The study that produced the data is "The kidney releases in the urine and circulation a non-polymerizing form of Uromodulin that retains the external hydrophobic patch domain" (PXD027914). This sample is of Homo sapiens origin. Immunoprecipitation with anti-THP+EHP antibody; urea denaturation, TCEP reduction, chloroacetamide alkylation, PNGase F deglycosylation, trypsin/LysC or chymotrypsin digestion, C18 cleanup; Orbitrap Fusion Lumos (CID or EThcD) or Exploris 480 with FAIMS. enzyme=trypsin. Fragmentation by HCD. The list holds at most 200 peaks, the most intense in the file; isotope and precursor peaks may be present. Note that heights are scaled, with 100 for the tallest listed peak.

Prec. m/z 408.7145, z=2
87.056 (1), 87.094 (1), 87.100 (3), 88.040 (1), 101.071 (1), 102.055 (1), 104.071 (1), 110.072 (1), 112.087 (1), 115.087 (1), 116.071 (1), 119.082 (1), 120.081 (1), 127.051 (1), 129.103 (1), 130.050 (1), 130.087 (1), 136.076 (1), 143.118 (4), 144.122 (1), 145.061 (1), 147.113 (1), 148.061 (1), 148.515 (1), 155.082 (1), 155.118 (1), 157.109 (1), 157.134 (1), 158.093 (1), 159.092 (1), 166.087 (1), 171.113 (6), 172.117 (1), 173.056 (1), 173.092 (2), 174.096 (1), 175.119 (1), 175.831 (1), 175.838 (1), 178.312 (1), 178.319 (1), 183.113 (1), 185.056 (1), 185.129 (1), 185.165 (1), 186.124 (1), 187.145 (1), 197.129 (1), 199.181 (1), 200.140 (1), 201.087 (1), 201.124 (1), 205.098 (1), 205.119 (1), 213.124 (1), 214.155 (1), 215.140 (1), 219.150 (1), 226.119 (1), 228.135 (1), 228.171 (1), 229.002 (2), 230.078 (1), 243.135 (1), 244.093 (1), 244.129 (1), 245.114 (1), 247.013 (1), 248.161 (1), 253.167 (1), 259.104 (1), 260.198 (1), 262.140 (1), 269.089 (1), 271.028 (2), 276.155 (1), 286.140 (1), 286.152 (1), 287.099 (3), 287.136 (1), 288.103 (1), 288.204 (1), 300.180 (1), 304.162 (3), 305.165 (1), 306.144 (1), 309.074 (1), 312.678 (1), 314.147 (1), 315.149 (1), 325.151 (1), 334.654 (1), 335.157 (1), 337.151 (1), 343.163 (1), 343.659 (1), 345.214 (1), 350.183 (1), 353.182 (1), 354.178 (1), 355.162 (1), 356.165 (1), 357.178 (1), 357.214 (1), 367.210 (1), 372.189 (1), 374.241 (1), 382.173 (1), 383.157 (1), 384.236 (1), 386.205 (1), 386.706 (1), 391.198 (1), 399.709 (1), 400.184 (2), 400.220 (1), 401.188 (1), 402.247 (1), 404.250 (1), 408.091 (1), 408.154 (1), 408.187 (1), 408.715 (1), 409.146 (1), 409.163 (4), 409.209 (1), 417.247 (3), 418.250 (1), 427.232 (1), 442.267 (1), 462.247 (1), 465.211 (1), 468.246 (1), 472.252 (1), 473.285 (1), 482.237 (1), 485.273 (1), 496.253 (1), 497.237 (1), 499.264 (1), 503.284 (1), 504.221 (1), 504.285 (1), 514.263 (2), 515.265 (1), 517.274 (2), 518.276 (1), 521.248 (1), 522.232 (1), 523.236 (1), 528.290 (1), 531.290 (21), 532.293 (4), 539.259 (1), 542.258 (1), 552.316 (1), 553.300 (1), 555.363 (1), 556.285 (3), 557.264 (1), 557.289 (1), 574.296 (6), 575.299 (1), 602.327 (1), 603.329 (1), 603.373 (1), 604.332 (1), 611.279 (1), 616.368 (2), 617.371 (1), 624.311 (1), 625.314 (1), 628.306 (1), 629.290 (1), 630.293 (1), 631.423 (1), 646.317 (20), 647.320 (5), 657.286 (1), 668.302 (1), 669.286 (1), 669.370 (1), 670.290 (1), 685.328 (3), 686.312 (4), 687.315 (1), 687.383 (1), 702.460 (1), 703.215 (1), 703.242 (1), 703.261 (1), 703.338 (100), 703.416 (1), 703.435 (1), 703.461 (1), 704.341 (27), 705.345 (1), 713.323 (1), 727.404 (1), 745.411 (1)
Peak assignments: 148.061 y1 +E; 304.162 y2 +R; 417.247 y3 +L; 531.290 y4 +N; 646.317 y5 +D; 703.338 y6 +G; 171.113 b2 +IG; 286.140 b3 +D; 400.184 b4 +N; 669.370 b6 +LR; 130.050 y1-H2O; 286.152 y2-H2O; 287.136 y2-NH3; 400.220 y3-NH3; 514.263 y4-NH3; 628.306 y5-H2O; 629.290 y5-NH3; 315.149 y5-NH3 2+; 685.328 y6-H2O; 686.312 y6-NH3; 343.659 y6-NH3 2+; 382.173 b4-H2O; 383.157 b4-NH3; 143.118 a2; 372.189 a4; 399.709 precursor-H2O 2+; 408.715 precursor 2+; 145.061 GD-CO internal; 173.056 GD internal; 200.140 NL-CO internal; 228.135 NL internal; 230.078 DN internal; 287.099 GDN internal; 343.163 DNL internal; 384.236 NLR internal; 499.264 DNLR internal; 87.056 N immonium; 88.040 D immonium; 102.055 E immonium; 112.087 R-NH3 immonium; 144.122 a2 isotope; 172.117 b2 isotope; 288.103 GDN internal isotope; 305.165 y2 isotope; 401.188 b4 isotope; 418.250 y3 isotope; 515.265 y4-NH3 isotope; 532.293 y4 isotope; 630.293 y5-NH3 isotope; 647.320 y5 isotope; 687.315 y6-NH3 isotope
Candidate sequences:
#1 IGDNLRE (prob. 99%)
Molecular formula: C33H57N11O13; Theoretical neutral mass: 815.4137 Da; Explained intensity: 66%; Bond coverage: 6 of 6; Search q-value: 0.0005; Source protein: Apolipoprotein A-IV (APOA4, P06727); Specificity: one end was not made by the enzyme